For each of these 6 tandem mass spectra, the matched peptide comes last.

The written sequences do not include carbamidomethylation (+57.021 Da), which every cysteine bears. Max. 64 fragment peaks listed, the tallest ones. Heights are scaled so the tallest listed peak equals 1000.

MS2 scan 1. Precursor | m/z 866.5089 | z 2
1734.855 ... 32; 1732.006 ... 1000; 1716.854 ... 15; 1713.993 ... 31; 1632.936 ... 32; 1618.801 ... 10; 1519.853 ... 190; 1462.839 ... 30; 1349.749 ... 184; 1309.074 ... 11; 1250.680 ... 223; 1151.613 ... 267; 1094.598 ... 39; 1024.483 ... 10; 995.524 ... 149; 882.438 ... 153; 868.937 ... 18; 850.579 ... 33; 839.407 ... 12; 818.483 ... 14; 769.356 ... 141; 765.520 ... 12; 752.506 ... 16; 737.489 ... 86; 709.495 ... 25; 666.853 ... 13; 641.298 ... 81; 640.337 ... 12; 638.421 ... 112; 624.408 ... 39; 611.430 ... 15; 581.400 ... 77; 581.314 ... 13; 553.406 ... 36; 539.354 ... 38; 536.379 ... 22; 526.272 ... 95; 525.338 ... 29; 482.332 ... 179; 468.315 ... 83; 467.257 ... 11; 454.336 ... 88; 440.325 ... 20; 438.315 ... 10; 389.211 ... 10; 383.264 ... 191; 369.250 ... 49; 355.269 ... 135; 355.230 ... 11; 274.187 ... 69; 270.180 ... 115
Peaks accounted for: 274.187 is y2 | 389.211 is y3 | 526.272 is y4 | 641.298 is y5 | 769.356 is y6 | 882.438 is y7 | 995.524 is y8 | 1094.598 is y9 | 1151.613 is y10 | 1250.680 is y11 | 1349.749 is y12 | 1462.839 is y13 | 1519.853 is y14 | 1632.936 is y15 | 270.180 is b3 | 383.264 is b4 | 482.332 is b5 | 581.400 is b6 | 638.421 is b7 | 737.489 is b8 | 850.579 is b9 | 355.269 is a4 | 454.336 is a5 | 553.406 is a6 | 709.495 is a8 | 1732.006 is p | 355.230 is int(LLQ) | 369.250 is int(GIVV)
Best candidate: VLGIVVGVLLQDHDVR, almost certain, 99%

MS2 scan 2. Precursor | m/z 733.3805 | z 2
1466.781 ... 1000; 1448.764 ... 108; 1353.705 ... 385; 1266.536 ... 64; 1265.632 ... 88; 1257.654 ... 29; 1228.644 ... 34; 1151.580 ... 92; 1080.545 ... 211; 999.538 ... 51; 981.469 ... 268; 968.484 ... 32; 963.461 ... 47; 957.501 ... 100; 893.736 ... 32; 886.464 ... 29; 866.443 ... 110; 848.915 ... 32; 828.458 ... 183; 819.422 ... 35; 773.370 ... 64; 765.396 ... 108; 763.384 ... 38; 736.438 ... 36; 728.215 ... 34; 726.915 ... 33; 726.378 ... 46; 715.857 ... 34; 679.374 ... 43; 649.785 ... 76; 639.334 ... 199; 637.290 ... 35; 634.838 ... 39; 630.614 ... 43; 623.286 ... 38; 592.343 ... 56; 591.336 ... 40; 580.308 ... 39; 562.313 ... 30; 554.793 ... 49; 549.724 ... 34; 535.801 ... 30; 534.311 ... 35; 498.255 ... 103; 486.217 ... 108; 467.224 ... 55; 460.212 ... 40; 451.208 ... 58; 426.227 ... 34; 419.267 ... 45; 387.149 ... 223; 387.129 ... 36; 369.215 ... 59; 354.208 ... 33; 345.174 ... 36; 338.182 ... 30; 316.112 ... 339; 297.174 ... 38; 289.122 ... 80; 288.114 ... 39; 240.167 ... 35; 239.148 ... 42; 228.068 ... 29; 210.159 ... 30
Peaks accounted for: 773.370 is y6 | 999.538 is y8 | 1265.632 is y10 | 338.182 is b3 | 467.224 is b4 | 580.308 is b5
Best candidate: LSHELLEAFHNR, highly likely, 90%

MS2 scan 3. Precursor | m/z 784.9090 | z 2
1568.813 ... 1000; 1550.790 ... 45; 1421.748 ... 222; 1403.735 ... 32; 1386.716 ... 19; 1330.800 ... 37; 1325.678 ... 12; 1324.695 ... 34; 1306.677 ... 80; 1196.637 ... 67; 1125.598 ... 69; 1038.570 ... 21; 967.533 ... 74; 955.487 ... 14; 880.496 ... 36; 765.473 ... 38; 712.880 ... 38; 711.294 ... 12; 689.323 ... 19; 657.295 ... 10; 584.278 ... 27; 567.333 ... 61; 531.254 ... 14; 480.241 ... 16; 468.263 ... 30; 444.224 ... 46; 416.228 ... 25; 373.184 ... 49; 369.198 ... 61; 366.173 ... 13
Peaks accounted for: 369.198 is y3 | 468.263 is y4 | 567.333 is y5 | 765.473 is y7 | 880.496 is y8 | 967.533 is y9 | 1038.570 is y10 | 1125.598 is y11 | 1196.637 is y12 | 1324.695 is y13 | 1421.748 is y14 | 373.184 is b3 | 444.224 is b4 | 531.254 is b5 | 689.323 is b7 | 1306.677 is y13-H2O | 1403.735 is y14-H2O | 584.278 is b6-H2O | 416.228 is a4 | 1568.813 is p
Best candidate: FPQASASDVVVVHGR, almost certain, 99%

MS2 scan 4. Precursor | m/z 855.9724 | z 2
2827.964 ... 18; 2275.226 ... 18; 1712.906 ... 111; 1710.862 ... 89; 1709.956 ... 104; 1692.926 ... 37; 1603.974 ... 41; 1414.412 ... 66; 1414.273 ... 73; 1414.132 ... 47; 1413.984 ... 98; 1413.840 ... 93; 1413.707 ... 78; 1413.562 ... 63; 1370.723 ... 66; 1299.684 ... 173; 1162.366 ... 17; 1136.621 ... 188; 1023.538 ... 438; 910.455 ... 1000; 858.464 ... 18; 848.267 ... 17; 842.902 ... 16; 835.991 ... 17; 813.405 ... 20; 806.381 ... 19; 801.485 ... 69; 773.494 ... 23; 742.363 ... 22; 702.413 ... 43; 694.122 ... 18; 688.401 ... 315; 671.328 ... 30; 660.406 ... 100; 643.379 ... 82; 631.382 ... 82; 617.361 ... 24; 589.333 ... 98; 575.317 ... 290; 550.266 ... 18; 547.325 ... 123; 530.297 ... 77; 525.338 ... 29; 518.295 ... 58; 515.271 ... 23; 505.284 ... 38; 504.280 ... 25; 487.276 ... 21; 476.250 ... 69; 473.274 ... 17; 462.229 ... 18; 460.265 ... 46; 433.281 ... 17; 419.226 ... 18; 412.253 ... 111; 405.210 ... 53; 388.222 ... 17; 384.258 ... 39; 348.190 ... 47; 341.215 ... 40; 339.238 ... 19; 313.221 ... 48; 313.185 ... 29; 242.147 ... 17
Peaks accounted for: 671.328 is y4 | 742.363 is y5 | 813.405 is y6 | 910.455 is y7 | 1023.538 is y8 | 1136.621 is y9 | 1299.684 is y10 | 1370.723 is y11 | 341.215 is b4 | 412.253 is b5 | 575.317 is b6 | 688.401 is b7 | 801.485 is b8 | 313.221 is a4 | 384.258 is a5 | 547.325 is a6 | 660.406 is a7 | 773.494 is a8 | 242.147 is int(GLA) | 348.190 is int(LAY) | 405.210 is int(GLAY) | 550.266 is int(PAAYF)
Best candidate: AVGLAYILPAAYFWR, almost certain, 99%

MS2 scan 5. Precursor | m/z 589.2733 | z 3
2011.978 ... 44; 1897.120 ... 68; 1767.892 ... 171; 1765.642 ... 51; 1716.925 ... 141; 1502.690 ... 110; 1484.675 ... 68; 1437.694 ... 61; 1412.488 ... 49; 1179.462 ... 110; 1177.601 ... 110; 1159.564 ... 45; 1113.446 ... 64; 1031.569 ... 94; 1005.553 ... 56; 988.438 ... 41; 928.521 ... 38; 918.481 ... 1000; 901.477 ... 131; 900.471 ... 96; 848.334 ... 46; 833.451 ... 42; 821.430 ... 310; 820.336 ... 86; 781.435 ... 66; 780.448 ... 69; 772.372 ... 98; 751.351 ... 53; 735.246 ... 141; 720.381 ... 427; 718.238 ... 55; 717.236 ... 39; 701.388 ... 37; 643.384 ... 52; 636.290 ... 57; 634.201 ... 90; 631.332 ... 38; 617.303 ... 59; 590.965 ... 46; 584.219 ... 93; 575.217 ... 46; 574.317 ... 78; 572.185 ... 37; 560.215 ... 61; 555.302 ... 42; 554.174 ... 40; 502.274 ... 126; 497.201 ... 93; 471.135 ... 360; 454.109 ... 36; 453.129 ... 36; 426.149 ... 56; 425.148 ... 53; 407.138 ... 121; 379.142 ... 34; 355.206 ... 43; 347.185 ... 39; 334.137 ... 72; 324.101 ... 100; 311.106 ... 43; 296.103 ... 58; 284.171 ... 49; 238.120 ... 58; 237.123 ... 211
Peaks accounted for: 284.171 is y2 | 355.206 is y3 | 502.274 is y4 | 720.381 is y6 | 821.430 is y7 | 918.481 is y8 | 1031.569 is y9 | 751.351 is y12++ | 425.148 is b3 | 735.246 is b5 | 848.334 is b6 | 900.471 is y8-H2O | 1437.694 is y12-CH4SO | 1484.675 is y12-NH3 | 407.138 is b3-H2O | 717.236 is b5-H2O | 237.123 is a2 | 820.336 is a6 | 311.106 is int(YM[Oxidation]) | 324.101 is int(YC) | 471.135 is int(CYM[Oxidation]) | 584.219 is int(CYM[Oxidation]L) | 634.201 is int(YCYM[Oxidation])
Best candidate: TYCYM[Oxidation]LPTFAFAHK, almost certain, 98%

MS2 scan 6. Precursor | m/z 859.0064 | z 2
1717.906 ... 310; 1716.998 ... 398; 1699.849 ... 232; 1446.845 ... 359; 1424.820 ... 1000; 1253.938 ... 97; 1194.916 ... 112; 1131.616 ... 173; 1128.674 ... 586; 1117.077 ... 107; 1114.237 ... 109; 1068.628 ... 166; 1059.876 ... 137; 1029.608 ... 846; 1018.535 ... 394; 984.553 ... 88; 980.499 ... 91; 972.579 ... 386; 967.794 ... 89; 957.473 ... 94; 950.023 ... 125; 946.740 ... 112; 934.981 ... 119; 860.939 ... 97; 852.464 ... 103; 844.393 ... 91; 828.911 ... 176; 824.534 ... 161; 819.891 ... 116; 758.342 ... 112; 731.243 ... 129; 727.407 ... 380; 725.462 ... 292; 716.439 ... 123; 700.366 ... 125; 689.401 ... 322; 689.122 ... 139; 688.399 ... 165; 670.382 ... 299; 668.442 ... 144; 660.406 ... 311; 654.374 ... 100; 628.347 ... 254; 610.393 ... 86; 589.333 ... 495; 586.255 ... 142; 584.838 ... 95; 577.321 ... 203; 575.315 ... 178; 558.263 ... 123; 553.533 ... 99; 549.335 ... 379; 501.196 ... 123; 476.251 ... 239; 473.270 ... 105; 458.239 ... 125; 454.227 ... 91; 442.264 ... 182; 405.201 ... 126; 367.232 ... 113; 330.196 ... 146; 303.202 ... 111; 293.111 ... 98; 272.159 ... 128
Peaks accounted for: 303.202 is y3 | 549.335 is y5 | 972.579 is y10 | 1029.608 is y11 | 1128.674 is y12 | 272.159 is b3 | 442.264 is b5 | 589.333 is b6 | 688.399 is b7 | 367.232 is b4-H2O | 727.407 is b8-H2O | 660.406 is a7 | 1716.998 is p
Best candidate: TGLLGFVGPGGLVFVVGK, highly likely, 90%

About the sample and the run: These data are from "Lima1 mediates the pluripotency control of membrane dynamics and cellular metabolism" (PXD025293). The sample is from Mus musculus. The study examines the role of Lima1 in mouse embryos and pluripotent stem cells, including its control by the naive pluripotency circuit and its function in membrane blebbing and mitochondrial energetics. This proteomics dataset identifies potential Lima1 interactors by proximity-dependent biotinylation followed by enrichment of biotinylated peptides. Protease: trypsin. Spectrometer: timsTOF Pro. Multiply charged fragments may be listed at their singly charged m/z, since the data were charge-deconvoluted.